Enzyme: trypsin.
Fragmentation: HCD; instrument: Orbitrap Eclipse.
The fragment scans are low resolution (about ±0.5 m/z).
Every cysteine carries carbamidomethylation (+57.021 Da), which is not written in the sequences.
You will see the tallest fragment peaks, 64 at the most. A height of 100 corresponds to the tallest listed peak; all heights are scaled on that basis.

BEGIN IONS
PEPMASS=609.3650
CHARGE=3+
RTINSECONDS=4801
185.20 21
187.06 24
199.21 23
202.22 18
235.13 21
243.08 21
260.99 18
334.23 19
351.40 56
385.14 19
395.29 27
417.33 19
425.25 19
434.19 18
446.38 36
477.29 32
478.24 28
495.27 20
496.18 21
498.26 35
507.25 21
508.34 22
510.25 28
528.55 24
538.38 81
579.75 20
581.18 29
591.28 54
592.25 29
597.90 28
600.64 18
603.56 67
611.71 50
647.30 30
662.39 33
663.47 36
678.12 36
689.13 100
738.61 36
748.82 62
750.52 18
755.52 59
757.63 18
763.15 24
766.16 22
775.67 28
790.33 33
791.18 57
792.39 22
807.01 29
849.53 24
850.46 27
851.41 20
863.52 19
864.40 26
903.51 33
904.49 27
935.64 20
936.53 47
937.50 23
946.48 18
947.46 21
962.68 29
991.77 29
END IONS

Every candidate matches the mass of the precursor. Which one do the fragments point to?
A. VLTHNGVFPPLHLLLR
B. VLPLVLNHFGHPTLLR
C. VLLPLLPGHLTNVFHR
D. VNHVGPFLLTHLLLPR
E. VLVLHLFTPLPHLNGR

Final answer: D, VNHVGPFLLTHLLLPR. Number of matched b and y ions: 2 for A, 3 for B, 4 for C, 14 for D and 5 for E.

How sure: high, 99%
Annotation: b3 at 351.40, y4 at 498.26, b5 at 507.25, y9^2+ at 538.38, parent-H2O^3+ at 603.56, y5 at 611.71, y12^2+ at 689.13, y13^2+ at 738.61, y6 at 748.82, y7 at 849.53, y15^2+ at 864.40, y8 at 962.68